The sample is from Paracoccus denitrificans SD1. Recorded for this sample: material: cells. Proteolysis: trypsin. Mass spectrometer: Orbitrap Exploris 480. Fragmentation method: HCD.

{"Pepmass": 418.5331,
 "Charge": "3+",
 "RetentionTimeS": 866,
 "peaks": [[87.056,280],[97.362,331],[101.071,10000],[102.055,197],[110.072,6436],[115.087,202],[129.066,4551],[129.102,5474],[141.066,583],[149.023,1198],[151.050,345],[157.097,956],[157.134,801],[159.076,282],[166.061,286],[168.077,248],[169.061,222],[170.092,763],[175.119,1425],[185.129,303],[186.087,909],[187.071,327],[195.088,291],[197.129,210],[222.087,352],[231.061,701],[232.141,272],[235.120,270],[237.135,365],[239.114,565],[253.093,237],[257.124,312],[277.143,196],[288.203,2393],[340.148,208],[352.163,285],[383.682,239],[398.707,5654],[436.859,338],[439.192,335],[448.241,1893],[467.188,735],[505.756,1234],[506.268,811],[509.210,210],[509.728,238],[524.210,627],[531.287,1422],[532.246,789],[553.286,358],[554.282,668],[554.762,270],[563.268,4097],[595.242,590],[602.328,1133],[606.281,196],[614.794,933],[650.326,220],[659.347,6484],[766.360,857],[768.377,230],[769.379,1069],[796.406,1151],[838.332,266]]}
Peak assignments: 175.119 is y1+ +R, 288.203 is y2+ +L, 531.287 is y5+ +GGE, 602.328 is y6+ +A, 659.347 is y7+ +G, 796.406 is y8+ +H, 398.707 is y8++, 448.241 is y9++ +V, 505.756 is y10++ +D, 563.268 is y11++ +D, 129.066 is b2+ +GA, 595.242 is b6+, 101.071 is a2+, 159.076 is internal-AD-CO, 186.087 is internal-GAG, 187.071 is internal-AD, 195.088 is internal-HG, 231.061 is internal-DD, 237.135 is internal-VH, 352.163 is internal-DVH, 467.188 is internal-DDVH, 102.055 is imm E, 110.072 is imm H
Likeliest peptide: GADDVHGAGGELR
Probability: 0.99
Other contenders: none close
Molecular formula: C50H80N18O20 | Error: -1.7 ppm | Intensity explained: 69% | Backbone bonds with an ion: 9 of 12 | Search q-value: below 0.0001 | Order taken from the database: G1-A2, G9-E11